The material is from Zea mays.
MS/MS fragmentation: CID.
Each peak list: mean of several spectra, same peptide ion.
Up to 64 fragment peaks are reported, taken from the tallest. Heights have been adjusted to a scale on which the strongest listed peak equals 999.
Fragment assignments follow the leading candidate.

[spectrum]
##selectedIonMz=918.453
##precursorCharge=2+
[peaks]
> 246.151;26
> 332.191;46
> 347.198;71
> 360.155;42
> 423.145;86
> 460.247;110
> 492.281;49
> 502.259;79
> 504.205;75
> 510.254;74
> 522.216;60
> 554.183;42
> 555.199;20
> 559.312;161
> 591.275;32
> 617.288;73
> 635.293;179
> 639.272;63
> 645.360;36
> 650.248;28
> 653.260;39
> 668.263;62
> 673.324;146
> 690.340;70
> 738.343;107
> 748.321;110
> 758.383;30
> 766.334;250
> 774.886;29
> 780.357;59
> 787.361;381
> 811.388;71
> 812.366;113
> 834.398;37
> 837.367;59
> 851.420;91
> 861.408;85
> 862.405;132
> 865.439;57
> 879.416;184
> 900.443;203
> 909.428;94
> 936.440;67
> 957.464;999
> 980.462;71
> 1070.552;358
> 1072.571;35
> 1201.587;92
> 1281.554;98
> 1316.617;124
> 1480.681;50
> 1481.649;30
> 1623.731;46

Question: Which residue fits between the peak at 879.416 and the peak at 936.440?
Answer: The gap is 57.024, which matches glycine (G), residue mass 57.021.

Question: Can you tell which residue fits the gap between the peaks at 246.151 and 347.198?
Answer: Between the peaks lies a gap of 101.047, matching threonine (T), for which the residue mass is 101.048.

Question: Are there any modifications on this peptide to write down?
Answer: Nope.

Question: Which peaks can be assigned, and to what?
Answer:
- 246.15: y2
- 347.20: y3
- 360.16: DML internal
- 423.15: GSYD internal
- 502.26: b5-H2O
- 510.25: y4
- 617.29: b6-H2O
- 635.29: b6
- 673.32: y5
- 738.34: a7
- 748.32: b7-H2O
- 766.33: b7
- 787.36: y6
- 812.37: y14++
- 851.42: a8
- 861.41: b8-H2O
- 879.42: b8
- 900.44: y7
- 909.43: p-H2O++
- 936.44: b9
- 957.46: y8
- 1070.55: y9
- 1201.59: y10
- 1316.62: y11
- 1623.73: y14

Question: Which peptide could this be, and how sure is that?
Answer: LVGSYDMLGLNYYTAR
Probability: 99%
Competing matches: -

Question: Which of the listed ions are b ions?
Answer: b6, b7, b8 and b9.

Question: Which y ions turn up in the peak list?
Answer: y2, y3, y4, y5, y6, y7, y8, y9, y10, y11 and y14.

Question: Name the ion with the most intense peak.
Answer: m/z 957.464: y8, the last 8 residues (GLNYYTAR), charge 1+.

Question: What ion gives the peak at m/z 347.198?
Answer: That peak, m/z 347.198, is y3: the last 3 residues (TAR), charge 1+.